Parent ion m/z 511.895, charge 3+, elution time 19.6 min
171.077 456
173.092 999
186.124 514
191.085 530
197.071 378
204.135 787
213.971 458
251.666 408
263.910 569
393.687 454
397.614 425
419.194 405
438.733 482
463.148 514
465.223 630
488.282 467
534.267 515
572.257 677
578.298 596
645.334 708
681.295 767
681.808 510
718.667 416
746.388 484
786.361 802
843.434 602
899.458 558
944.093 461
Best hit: ATSMEDIHDGC[Carbamidomethyl]IGK, probability 90%
Modified residues: carbamidomethylation on C11 | Calculated mass: 1532.6599 Da | Intensity explained: 42% | Observed mass: 1532.663 Da | Stretches of unproven order: A1-T2, S3-M4, E5-D6, H8-D9, G10-I12, G13-K14
Marked peaks: b2 173.092, y2-H2O 186.124, y2 204.135, y7^2 393.687, internal SMED 463.148, y5 534.267, y10^2 572.257, y12^2 681.295, y7 786.361, y8 899.458

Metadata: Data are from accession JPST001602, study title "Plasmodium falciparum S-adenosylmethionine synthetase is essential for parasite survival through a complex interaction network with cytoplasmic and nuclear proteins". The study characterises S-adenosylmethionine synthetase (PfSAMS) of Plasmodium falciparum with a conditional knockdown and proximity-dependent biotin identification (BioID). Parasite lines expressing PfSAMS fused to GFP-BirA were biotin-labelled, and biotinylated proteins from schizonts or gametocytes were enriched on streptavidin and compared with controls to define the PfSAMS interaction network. The protease here was trypsin. The fragmentation method was HCD.